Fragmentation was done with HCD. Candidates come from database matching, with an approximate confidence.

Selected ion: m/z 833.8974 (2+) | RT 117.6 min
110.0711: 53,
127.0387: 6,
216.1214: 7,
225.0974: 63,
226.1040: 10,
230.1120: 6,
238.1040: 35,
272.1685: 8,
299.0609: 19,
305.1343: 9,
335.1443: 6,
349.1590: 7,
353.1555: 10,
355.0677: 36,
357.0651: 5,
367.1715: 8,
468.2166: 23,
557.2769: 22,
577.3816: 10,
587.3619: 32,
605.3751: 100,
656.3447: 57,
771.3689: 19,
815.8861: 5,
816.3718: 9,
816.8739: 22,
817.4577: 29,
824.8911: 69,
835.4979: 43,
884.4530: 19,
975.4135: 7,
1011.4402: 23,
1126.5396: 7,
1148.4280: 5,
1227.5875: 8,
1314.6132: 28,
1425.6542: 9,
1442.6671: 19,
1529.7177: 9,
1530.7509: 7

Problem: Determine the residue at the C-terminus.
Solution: Arginine, R.

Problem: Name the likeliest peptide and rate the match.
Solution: HSQSTNQLDVGNNPR
Est. probability: 99%

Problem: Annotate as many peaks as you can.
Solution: Imm-H (110.0711) | b2 (225.0974) | y2 (272.1685) | b3-H2O (335.1443) | b3 (353.1555) | y5 (557.2769) | y6 (656.3447) | y7 (771.3689) | precursor-H2O++ (824.8911) | y8 (884.4530) | b9 (1011.4402) | y10 (1126.5396) | y11 (1227.5875) | y12 (1314.6132) | y13-NH3 (1425.6542) | y13 (1442.6671) | y14 (1529.7177)

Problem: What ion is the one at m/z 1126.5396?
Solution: m/z: 1126.5396 | Ion: y10 | Description: the last 10 residues (NQLDVGNNPR), charge 1+

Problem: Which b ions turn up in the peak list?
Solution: b2, b3 and b9.